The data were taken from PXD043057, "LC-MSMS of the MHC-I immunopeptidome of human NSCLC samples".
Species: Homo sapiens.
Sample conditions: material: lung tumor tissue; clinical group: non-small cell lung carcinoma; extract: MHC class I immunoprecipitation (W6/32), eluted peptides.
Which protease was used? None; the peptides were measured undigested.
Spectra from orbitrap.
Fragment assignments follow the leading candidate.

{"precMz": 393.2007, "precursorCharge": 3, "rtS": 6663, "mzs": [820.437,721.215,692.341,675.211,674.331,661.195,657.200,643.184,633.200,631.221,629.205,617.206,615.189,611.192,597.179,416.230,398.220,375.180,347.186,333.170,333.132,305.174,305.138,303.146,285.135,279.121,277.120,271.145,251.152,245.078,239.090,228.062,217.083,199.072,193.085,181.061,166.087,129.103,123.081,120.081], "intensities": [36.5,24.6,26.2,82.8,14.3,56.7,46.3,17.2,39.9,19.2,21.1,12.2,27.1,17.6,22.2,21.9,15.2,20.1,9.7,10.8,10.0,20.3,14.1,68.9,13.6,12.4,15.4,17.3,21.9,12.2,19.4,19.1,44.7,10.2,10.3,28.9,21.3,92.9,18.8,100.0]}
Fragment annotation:
| m/z | ion |
|---|---|
| 166.087 | y1 |
| 303.146 | y2 |
| 416.230 | y3 |
| 692.341 | y5 |
| 820.437 | y6 |
| 245.078 | b2 |
| 285.135 | y2-H2O |
| 398.220 | y3-H2O |
| 674.331 | y5-H2O |
| 217.083 | a2 |
| 120.081 | immonium F |
Best match: DEIKEFLHF
Probability: 99%
Precursor error: -1.1 ppm
Cleavages seen: 6 of 8
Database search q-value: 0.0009
Observed mass: 1176.580 Da
Order not fixed by the main ion series: D1-E2, E5-F6